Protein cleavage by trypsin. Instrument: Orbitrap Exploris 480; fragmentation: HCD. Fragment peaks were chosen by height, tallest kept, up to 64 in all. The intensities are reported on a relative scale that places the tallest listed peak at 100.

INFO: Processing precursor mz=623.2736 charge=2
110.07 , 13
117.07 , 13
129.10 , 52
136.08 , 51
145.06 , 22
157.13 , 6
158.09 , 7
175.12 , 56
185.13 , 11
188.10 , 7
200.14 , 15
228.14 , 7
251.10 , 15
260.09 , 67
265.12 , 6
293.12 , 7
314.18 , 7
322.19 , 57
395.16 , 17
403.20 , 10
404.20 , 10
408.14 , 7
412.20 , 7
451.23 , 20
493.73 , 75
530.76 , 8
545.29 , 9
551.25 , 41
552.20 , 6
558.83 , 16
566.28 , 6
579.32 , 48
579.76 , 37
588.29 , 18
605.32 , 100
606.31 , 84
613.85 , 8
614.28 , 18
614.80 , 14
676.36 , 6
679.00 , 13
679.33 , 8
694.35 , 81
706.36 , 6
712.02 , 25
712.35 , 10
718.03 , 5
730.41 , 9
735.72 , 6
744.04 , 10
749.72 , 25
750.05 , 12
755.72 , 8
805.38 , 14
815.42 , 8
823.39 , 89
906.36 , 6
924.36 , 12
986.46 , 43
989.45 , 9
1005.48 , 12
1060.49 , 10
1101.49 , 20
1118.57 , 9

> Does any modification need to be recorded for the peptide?
No, there is none to report.

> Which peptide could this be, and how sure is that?
SGDYEDKEFR
Estimated probability: 0.99

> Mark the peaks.
ion	m/z
a2	117.07
imm. Y	136.08
b2	145.06
y1-NH3	158.09
y1	175.12
b3	260.09
y2	322.19
y6-H2O²⁺	403.20
internal-DYE	408.14
y6²⁺	412.20
y3	451.23
y7²⁺	493.73
y8²⁺	551.25
b5	552.20
y4	579.32
y9²⁺	579.76
y5	694.35
y6-H2O	805.38
y6	823.39
b8	924.36
y7	986.46
y8	1101.49

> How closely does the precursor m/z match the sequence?
Calc. m/z 623.2727, error +1.4 ppm.